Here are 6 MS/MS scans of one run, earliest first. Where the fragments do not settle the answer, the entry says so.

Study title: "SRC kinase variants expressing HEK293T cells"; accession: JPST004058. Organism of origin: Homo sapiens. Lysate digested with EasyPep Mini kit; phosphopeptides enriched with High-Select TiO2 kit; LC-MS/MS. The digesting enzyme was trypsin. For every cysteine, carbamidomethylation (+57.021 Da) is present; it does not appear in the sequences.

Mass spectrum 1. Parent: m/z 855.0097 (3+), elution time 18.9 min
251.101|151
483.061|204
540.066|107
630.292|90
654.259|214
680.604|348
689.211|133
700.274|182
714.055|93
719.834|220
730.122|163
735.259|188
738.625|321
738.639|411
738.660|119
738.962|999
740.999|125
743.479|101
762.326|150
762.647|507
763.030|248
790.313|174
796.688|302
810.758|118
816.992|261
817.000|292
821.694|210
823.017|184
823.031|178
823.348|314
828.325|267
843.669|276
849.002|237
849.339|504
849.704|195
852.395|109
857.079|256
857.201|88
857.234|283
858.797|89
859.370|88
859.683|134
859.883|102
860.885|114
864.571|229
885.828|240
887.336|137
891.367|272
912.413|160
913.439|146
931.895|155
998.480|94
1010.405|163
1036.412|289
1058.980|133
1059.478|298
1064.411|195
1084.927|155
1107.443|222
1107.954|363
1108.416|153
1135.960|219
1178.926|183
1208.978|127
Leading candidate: DYAPPPRDY(+79.97)TY(+79.97)RDYGHSSSR
Assignment confidence: 65%
Runners-up: DYAPPPRDY(+79.97)TYRDY(+79.97)GHSSSR (10%)
Ion assignments (first sequence):
630.292	y6
654.259	y10++
1010.405	y15++
1107.443	y17++
738.625	y17+++
912.413	b8
828.325	b12++
885.828	b13++
1064.411	b16++
891.367	y8-NH3
251.101	a2
849.002	p-H2O+++
849.339	p-NH3+++
1107.954	y17++ isotope

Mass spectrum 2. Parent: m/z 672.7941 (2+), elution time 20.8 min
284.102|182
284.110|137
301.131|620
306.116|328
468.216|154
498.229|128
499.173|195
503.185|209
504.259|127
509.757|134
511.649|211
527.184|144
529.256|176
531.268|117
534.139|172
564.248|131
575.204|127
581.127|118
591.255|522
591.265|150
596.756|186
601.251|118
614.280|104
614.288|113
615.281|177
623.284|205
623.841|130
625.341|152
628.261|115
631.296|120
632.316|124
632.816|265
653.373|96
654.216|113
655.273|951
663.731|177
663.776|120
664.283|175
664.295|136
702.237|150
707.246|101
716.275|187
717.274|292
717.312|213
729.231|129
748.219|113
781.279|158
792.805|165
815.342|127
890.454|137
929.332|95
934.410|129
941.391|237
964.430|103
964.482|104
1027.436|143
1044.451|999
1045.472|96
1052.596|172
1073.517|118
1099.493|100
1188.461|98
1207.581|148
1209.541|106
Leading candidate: YHGY(+79.97)QLVDGGR
Assignment confidence: 90%
Runners-up: nothing close
Theoretical neutral mass: 1343.5660 Da
Mass error: +5.7 ppm
Bonds covered: 4 of 10
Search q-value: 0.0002
Ion assignments:
1044.451	y9
591.255	y10++
301.131	b2
729.231	b5
941.391	b7
1027.436	y9-NH3
663.776	p-H2O++
664.283	p-NH3++

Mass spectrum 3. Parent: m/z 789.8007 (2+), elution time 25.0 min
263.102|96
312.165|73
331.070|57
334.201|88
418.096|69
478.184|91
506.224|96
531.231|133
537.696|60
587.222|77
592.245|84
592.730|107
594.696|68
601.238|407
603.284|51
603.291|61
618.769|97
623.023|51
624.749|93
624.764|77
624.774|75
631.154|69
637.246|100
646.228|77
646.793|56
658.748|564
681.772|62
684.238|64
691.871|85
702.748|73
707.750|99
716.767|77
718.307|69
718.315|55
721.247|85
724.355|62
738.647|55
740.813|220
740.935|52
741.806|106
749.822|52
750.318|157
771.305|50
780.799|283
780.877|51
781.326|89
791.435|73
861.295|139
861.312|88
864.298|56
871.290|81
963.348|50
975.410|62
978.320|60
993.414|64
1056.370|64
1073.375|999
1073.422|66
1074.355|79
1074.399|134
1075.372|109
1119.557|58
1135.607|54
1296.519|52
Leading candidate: FDDKPDY(+79.97)SY(+79.97)LR
Assignment confidence: 90%
Runners-up: FDDKPDYS(+79.97)Y(+79.97)LR (5%)
Theoretical neutral mass: 1577.5841 Da
Mass error: +1.8 ppm
Bonds covered: 7 of 10
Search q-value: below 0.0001
Ion assignments (first sequence):
531.231	y3
861.295	y5
1073.375	y7
601.238	y8++
658.748	y9++
263.102	b2
506.224	b4
603.284	b5
718.307	b6
702.748	b10++
592.730	y8-NH3++
707.750	y10-NH3++
740.813	p-H3PO4++
780.799	p-H2O++
331.070	int(Y(+79.97)S)

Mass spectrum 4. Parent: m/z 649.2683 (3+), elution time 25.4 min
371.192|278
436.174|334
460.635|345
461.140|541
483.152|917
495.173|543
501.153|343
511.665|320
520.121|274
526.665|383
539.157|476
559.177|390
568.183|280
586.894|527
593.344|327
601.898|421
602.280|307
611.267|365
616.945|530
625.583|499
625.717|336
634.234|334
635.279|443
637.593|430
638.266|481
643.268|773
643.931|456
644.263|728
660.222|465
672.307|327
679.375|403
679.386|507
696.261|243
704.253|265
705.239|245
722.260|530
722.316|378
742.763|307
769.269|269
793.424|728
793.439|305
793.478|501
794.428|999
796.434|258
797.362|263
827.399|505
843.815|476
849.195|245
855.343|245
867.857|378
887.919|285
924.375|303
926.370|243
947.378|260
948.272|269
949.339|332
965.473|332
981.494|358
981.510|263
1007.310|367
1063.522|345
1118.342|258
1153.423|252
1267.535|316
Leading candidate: VY(+79.97)HNQY(+79.97)STNSFALNK
Assignment confidence: 90%
Runners-up: nothing close
Theoretical neutral mass: 1944.7809 Da
Mass error: +1.1 ppm
Bonds covered: 5 of 14
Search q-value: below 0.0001
Ion assignments:
679.375	y6
793.424	y7
981.494	y9
722.260	b5
483.152	b6++
526.665	b7++
704.253	b5-H2O
705.239	b5-NH3
948.272	b6-NH3
568.183	b8-H2O++
643.268	p-H2O+++

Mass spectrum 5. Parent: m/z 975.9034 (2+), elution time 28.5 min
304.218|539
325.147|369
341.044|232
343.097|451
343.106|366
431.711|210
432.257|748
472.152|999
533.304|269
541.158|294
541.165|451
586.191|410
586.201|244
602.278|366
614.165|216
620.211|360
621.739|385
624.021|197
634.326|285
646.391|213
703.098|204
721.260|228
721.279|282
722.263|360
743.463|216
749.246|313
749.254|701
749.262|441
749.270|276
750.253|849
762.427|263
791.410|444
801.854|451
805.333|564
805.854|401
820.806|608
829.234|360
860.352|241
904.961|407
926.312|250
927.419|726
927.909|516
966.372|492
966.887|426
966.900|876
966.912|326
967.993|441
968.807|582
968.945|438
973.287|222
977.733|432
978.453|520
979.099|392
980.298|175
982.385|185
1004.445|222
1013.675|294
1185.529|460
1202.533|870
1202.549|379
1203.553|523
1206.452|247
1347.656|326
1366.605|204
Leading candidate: VY(+79.97)ENYPTY(+79.97)DLTERK
Assignment confidence: 98%
Runners-up: nothing close
Theoretical neutral mass: 1949.7849 Da
Mass error: +3.7 ppm
Bonds covered: 8 of 13
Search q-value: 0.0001
Ion assignments:
432.257	y3
533.304	y4
646.391	y5
1004.445	y7
1202.549	y9
343.106	b2
472.152	b3
586.191	b4
749.254	b5
1185.529	y9-NH3
721.260	a5
966.900	p-H2O++
1203.553	y9 isotope

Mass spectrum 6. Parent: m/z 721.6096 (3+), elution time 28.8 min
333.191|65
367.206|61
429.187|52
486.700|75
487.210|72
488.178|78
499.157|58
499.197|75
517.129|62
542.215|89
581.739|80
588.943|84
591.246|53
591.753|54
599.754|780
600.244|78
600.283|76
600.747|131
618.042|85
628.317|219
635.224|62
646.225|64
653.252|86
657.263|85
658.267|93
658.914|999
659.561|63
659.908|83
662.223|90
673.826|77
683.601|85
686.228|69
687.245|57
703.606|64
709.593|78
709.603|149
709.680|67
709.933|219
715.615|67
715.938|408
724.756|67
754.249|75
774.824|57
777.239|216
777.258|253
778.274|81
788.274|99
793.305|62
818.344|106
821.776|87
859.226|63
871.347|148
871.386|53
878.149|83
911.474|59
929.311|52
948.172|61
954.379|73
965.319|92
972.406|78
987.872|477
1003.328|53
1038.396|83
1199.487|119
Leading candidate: STPY(+79.97)SAYDPETY(+79.97)TGHWK
Assignment confidence: 65%
Runners-up: STPYSAY(+79.97)DPETY(+79.97)TGHWK (30%); STPYS(+79.97)AYDPETY(+79.97)TGHWK (5%)
Ion assignments (first sequence):
333.191	y2
628.317	y5
871.347	y6
972.406	y7
486.700	y7++
599.754	y9++
657.263	y10++
987.872	y15++
658.914	y15+++
1038.396	y16++
687.245	b6
965.319	b8
954.379	y7-H2O
542.215	y8-H2O++
591.246	y9-NH3++
715.615	p-H2O+++
715.938	p-NH3+++
499.157	int(PY(+79.97)SA)
662.223	int(PY(+79.97)SAY)
591.753	y9-NH3++ isotope